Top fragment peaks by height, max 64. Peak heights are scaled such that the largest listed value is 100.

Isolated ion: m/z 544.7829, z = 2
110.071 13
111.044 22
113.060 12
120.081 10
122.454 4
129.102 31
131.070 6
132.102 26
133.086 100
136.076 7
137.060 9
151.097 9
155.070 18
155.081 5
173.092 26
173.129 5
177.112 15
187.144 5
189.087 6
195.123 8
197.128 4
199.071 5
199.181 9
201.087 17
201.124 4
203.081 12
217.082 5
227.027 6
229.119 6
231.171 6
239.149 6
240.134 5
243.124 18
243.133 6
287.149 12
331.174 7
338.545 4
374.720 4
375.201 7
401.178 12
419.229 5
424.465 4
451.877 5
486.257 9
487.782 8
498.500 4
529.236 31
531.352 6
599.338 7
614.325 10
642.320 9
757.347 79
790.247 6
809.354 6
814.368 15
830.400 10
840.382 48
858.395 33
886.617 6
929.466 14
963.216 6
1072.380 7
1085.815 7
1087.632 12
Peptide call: REDQLDTVL, 0.99
Mods: none
Elemental formula: C45H77N13O18
Backbone bonds with an ion: 6 of 8
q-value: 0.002
Protein match: Integrator complex subunit 4 (INTS4, Q96HW7)
Protein positions: 445-453
Species: Homo sapiens
Precursor neutral mass: 1087.551 Da
Residues whose order the peaks leave open: R1-D3
What each peak is:
y1 132.102
y2 231.171
b3 401.178
b4 529.236
a5 614.325
b5 642.320
b6 757.347
a7 830.400
b7-H2O 840.382
b7 858.395

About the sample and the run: The origin of the sample is Homo sapiens. Frozen tumor tissue homogenized in CHAPS lysis buffer; MHC I complexes immunoprecipitated with W6/32 antibody beads, acid-eluted, peptides desalted on C18 stage tips; label-free nanoLC-MS/MS (C18, positive mode) on Q Exactive HF or Orbitrap Exploris 480. Protease digestion: not performed.